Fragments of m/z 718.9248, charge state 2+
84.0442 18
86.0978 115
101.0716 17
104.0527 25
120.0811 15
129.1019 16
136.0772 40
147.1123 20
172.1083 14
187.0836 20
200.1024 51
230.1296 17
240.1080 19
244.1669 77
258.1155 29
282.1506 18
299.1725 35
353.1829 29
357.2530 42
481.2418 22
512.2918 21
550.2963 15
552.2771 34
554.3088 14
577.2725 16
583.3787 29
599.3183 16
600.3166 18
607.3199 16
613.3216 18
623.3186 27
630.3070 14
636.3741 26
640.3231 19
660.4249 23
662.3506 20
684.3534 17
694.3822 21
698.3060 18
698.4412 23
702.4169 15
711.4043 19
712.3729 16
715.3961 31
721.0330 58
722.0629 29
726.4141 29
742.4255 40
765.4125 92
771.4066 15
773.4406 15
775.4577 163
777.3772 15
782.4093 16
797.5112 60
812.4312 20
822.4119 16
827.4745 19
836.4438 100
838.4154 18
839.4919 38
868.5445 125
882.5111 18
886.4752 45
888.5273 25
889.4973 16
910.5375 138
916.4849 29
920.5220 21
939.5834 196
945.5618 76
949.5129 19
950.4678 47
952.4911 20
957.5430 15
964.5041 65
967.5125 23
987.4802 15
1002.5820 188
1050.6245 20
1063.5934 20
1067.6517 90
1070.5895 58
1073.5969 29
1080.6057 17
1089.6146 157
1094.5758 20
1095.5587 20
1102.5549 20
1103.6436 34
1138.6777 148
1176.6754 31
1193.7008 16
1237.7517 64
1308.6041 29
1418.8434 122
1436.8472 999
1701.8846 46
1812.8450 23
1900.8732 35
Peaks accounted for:
147.1123  y(1) +K
244.1669  y(2) +P
357.2530  y(3) +L
698.4412  y(6) +DLI
797.5112  y(7) +V
868.5445  y(8) +A
939.5834  y(9) +A
1067.6517  y(10) +Q
1138.6777  y(11) +A
1237.7517  y(12) +V
200.1024  b(2) +QA
299.1725  b(3) +V
967.5125  b(10)
1080.6057  b(11) +I
1193.7008  b(12) +L
129.1019  y(1)-H2O
1050.6245  y(10)-NH3
353.1829  b(4)-NH3
481.2418  b(5)-NH3
552.2771  b(6)-NH3
623.3186  b(7)-NH3
949.5129  b(10)-H2O
1063.5934  b(11)-NH3
1176.6754  b(12)-NH3
101.0716  a(1)
172.1083  a(2)
1436.8472  p
84.0442  immonium Q-NH3
86.0978  immonium L/I
Putative peptide: QAVAQAAVDLILPK
Reliability: almost certain
Modifications: none | Chemical formula: C65H113N17O19 | Monoisotopic mass: 1435.8399 Da | Cleavages seen: 11 of 13 | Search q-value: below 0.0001 | Organism: Pseudomonas fluorescens | Measured neutral mass: 1435.835 Da | Order taken from the database: Q1-A2, D9-L10

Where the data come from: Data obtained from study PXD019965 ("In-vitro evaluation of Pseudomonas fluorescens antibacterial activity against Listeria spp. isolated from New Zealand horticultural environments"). Sample organism: Pseudomonas fluorescens. Cultures grown 24 h in BHI broth, pelleted; whole-cell lysates urea-denatured, cysteines alkylated with iodoacetamide, trypsin digested; nanoLC-MS/MS on TripleTOF 6600 with information-dependent acquisition, ProteinPilot search against UniProt P. fluorescens. The sample: material: cells; medium: BHI broth; time: 24 h growth; extract: whole-cell lysate, tryptic digest. Digest: trypsin. Acquired on TripleTOF 6600.